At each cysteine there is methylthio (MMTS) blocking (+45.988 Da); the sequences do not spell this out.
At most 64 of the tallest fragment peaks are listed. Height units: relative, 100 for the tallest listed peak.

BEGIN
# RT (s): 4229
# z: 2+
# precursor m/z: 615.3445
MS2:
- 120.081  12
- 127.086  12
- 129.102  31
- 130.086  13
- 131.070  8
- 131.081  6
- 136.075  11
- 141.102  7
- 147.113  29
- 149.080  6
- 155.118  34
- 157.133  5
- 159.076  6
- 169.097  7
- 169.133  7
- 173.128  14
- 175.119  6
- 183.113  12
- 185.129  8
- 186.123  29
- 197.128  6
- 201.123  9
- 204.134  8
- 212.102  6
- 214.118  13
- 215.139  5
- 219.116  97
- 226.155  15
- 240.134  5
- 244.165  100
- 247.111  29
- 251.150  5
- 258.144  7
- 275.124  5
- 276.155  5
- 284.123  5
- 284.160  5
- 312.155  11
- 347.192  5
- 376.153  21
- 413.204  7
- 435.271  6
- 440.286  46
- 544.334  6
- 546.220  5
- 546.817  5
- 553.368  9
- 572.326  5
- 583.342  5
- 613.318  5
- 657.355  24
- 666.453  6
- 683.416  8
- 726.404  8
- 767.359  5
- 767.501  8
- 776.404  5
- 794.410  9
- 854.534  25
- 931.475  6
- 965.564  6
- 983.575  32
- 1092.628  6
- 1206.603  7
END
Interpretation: M(ox)VESTLLPVPK (almost certain, 99%)
Theoretical neutral mass: 1228.6737 Da; Precursor mass error: +0.6 ppm; Intensity explained: 60%; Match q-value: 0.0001; Protein: Uncharacterized protein (AXG93_1823s1020, A0A176VWK6); Residues: 714-724; Species: Marchantia polymorpha; Neutral mass: 1228.674 Da
Matched peaks:
129.102 y1-18
130.086 y1-17
147.113 y1
169.133 internal-PV-28
183.113 b2-64
197.128 internal-PV
215.139 internal-TL
219.116 a2
226.155 y2-18
244.165 y2
247.111 b2
312.155 b3-64
376.153 b3
440.286 y4
546.220 b5-18
553.368 y5
583.342 prec-64^2+
613.318 b6-64
666.453 y6
726.404 b7-64
767.501 y7
854.534 y8
965.564 y9-18
983.575 y9

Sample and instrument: Taxonomy: Marchantia polymorpha. Proteolysis: trypsin. Acquisition details: instrument Orbitrap Exploris 480, fragmentation HCD.